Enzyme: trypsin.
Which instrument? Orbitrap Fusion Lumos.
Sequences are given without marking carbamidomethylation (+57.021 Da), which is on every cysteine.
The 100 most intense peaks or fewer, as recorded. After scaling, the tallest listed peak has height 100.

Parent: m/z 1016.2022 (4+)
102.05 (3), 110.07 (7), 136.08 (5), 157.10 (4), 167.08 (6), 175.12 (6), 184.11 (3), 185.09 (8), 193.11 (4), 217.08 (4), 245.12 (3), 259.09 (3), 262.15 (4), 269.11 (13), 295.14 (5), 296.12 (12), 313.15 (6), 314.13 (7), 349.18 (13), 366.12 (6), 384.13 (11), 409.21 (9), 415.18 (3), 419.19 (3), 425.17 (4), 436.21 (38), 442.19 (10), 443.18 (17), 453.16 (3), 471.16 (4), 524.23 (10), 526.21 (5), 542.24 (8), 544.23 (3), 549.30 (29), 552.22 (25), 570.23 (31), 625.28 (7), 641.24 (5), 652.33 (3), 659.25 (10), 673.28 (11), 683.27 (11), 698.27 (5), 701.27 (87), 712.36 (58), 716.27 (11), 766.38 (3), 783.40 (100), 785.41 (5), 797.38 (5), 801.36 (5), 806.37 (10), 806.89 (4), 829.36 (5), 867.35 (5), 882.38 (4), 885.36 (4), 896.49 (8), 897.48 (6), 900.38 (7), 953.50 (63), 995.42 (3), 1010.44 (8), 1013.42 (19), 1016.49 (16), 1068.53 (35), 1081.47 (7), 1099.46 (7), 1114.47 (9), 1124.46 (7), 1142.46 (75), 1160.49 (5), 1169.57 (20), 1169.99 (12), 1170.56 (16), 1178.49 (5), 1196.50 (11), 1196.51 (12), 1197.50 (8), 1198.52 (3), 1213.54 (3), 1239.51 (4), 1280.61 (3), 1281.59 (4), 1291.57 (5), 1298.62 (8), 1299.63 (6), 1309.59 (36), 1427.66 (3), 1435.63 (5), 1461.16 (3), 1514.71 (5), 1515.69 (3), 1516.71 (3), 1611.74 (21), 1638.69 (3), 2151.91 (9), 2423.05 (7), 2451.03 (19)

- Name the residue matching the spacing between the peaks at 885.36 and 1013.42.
  The residue mass of glutamine (Q) is 128.06, which matches the gap of 128.06.

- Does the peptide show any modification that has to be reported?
  The answer is no.

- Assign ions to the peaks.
  102.05 (immonium E) | 110.07 (immonium H) | 136.08 (immonium Y) | 157.10 (PS-CO internal) | 167.08 (PS-H2O internal) | 175.12 (y1) | 185.09 (PS internal) | 217.08 (SE internal) | 245.12 (y2-NH3) | 259.09 (EE internal) | 262.15 (y2) | 269.11 (b2) | 295.14 (PSQ-H2O internal) | 296.12 (PSE-H2O internal) | 313.15 (PSQ internal) | 314.13 (PSE internal) | 349.18 (y3) | 366.12 (b3-H2O) | 384.13 (b3) | 409.21 (PPVD internal) | 415.18 (DADL internal) | 419.19 (y4-NH3) | 436.21 (y4) | 442.19 (PSQE internal) | 443.18 (b8^2) | 453.16 (b4-H2O) | 471.16 (b4) | 542.24 (a5) | 544.23 (PSEET internal) | 549.30 (y5) | 552.22 (b5-H2O) | 570.23 (b5) | 652.33 (PPVDDK internal) | 659.25 (PSEETD internal) | 673.28 (a6) | 683.27 (b6-H2O) | 701.27 (b6) | 712.36 (y6) | 766.38 (y7-NH3) | 783.40 (y7) | 797.38 (y15-H2O^2) | 806.37 (y15^2) | 867.35 (b8-H2O) | 885.36 (b8) | 896.49 (y8) | 953.50 (y9) | 995.42 (b9-H2O) | 1013.42 (b9) | 1068.53 (y10) | 1114.47 (a10) | 1124.46 (b10-H2O) | 1142.46 (b10) | 1160.49 (b21-H2O^2) | 1169.57 (y11) | 1239.51 (b11) | 1280.61 (y12-H2O) | 1281.59 (y12-NH3) | 1298.62 (y12) | 1427.66 (y13) | 1435.63 (b13) | 1514.71 (y14) | 1611.74 (y15) | 2151.91 (b19) | 2423.05 (a22) | 2451.03 (b22)

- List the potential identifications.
  1) HMDSVMPSQEPPVDDKNEDADLPSEETDGIAYISSSR | 99%

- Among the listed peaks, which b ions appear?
  b2, b3, b4, b5, b6, b8, b9, b10, b11, b13, b19 and b22.

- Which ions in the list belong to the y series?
  y1, y2, y3, y4, y5, y6, y7, y8, y9, y10, y11, y12, y13, y14 and y15.